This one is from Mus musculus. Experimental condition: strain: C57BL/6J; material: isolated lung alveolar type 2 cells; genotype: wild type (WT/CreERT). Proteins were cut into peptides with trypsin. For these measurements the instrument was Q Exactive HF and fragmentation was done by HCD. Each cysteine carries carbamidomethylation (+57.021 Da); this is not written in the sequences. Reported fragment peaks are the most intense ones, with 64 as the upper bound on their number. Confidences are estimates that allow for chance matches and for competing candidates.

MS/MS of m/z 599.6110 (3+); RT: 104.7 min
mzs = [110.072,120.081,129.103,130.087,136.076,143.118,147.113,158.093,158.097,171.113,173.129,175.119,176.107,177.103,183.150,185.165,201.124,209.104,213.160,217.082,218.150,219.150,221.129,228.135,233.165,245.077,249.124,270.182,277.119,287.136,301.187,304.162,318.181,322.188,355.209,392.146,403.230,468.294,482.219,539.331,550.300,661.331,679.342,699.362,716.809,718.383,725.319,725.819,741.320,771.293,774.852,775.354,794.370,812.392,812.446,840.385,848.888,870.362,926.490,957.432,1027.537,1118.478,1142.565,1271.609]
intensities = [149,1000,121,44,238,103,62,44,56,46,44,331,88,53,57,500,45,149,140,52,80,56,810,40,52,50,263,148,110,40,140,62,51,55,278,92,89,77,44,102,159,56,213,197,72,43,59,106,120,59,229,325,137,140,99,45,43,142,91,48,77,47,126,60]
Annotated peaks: {"immonium F": 120.081, "immonium Y": 136.076, "y1-NH3": 158.093, "y1": 175.119, "internal DE-CO": 217.082, "a2": 221.129, "internal VQ": 228.135, "internal DE": 245.077, "b2": 249.124, "internal EF": 277.119, "y2-NH3": 287.136, "y2": 304.162, "internal DEF": 392.146, "y3": 403.230, "y4": 550.300, "y5-H2O": 661.331, "y5": 679.342, "y11-NH3²⁺": 716.809, "y11²⁺": 725.319, "b6": 741.320, "y12²⁺": 774.852, "y12²⁺ M+1": 775.354, "y6": 794.370, "a7": 812.392, "b7": 840.385, "y7": 957.432, "b9": 1118.478}
Best hit: TFVQENVYDEFVER and a sodium ion in place of a proton (+21.982 Da), position not fixed by the fragments
Est. probability: 0.90
Runners-up: none
Protein match: Aldehyde dehydrogenase, mitochondrial (Aldh2, P47738)
Position in protein: 327-340
Protein's organism: Mus musculus